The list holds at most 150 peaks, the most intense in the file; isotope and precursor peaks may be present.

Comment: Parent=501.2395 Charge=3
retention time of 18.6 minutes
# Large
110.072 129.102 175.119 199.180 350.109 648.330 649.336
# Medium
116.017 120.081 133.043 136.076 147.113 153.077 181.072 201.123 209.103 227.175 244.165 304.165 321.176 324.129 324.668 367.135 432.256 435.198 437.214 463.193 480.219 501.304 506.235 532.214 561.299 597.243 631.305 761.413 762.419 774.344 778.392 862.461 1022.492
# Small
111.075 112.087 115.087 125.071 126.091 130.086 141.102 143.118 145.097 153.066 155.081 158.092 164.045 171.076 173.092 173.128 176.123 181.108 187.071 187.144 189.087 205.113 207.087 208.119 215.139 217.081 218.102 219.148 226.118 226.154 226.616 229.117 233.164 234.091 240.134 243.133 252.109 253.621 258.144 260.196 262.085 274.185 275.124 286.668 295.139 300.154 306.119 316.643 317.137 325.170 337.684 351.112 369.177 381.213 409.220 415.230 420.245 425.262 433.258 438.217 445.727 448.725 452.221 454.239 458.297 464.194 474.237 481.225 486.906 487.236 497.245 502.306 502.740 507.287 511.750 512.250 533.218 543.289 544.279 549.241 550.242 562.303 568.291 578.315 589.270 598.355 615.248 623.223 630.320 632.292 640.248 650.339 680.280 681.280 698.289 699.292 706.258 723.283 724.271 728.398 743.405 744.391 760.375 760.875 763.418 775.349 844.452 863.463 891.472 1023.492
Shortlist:
1) (carb)-HADIC(cam)TLSEKER, probability 99%
Molecular formula: C60H100N20O23S; Mass error: -1.6 ppm; Species: Homo sapiens; Order taken from the database: none
Interpreted peaks: y1 +R (175.119) | y2 +E (304.165) | y3 +K (432.256) | y4 +E (561.299) | y5 +S (648.330) | y5++ (324.668) | y6 +L (761.413) | y6++ (381.213) | y7 +T (862.461) | y8 +C(cam) (1022.492) | y8++ (511.750) | y9++ +I (568.291) | b1 +(carb)-H (181.072) | b2 +A (252.109) | b3 +D (367.135) | b4 +I (480.219) | b5 +C(cam) (640.248) | y1-NH3 (158.092) | y3-NH3 (415.230) | y3-NH3++ (208.119) | y4-H2O (543.289) | y5-H2O (630.320) | y5-NH3 (631.305) | y6-H2O (743.405) | y6-NH3 (744.391) | y7-H2O (844.452) | b6-H2O (723.283) | a1 (153.077) | a4 (452.221) | internal-LS-CO (173.128) | internal-AD (187.071) | internal-TL-CO (187.144) | internal-SE-CO (189.087) | internal-LS (201.123) | internal-TL (215.139) | internal-SE (217.081) | internal-DI (229.117) | internal-C(cam)T-CO (234.091) | internal-EK-H2O (240.134) | internal-EK (258.144) | internal-C(cam)T (262.085) | internal-ADI (300.154) | imm(H) (110.072) | imm(R-NH3) (112.087) | imm(C(cam)) (133.043) | imm(H) M+1 (111.075) | y1 M+1 (176.123) | y5++ M+1 (325.170) | y3 M+1 (433.258) | b4 M+1 (481.225) | y8++ M+1 (512.250) | y4 M+1 (562.303) | y5 M+1 (649.336) | y5 M+2 (650.339) | y6 M+1 (762.419) | y6 M+2 (763.418) | y7 M+1 (863.463) | y8 M+1 (1023.492)

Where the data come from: The sample was prepared from Homo sapiens. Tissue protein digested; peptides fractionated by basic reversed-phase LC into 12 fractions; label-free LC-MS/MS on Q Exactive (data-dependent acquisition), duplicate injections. Conditions of this sample: material: lung tissue; clinical group: lung squamous cell carcinoma tumor; method: label-free LC-MS/MS, Q Exactive, basic reversed-phase fractionation; fraction: bRPLC fraction 01. Which fragmentation method? HCD.